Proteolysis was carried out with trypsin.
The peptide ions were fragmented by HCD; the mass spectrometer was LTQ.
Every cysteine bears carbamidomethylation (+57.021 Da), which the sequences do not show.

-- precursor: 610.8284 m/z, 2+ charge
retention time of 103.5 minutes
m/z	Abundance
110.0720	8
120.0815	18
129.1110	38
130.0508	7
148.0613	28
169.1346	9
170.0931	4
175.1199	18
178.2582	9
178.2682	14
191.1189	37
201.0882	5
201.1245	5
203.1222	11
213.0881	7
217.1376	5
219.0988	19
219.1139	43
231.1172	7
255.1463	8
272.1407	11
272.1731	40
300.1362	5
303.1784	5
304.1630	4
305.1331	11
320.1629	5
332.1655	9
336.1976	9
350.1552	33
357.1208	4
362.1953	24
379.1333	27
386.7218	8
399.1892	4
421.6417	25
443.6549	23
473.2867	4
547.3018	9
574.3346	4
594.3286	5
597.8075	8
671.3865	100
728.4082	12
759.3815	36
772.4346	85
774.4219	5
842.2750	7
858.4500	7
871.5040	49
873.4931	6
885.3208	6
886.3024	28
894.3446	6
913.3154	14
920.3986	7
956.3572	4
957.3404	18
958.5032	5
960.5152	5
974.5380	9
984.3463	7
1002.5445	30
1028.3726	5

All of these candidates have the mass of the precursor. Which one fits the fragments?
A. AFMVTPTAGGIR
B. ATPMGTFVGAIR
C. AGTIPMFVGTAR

A, i.e. AFMVTPTAGGIR. Ion types: b and y; matched: 11 for A, 1 for B and 1 for C.

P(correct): 0.99
Peaks accounted for:
671.3865	y7
772.4346	y8
871.5040	y9
219.1139	b2
191.1189	a2
350.1552	b3
1002.5445	y10
175.1199	y1
120.0815	imm F
203.1222	internal-MV-CO
332.1655	internal-MVT
336.1976	y7²⁺
386.7218	y8²⁺
231.1172	internal-MV
201.1245	internal-VT
473.2867	y5
574.3346	y6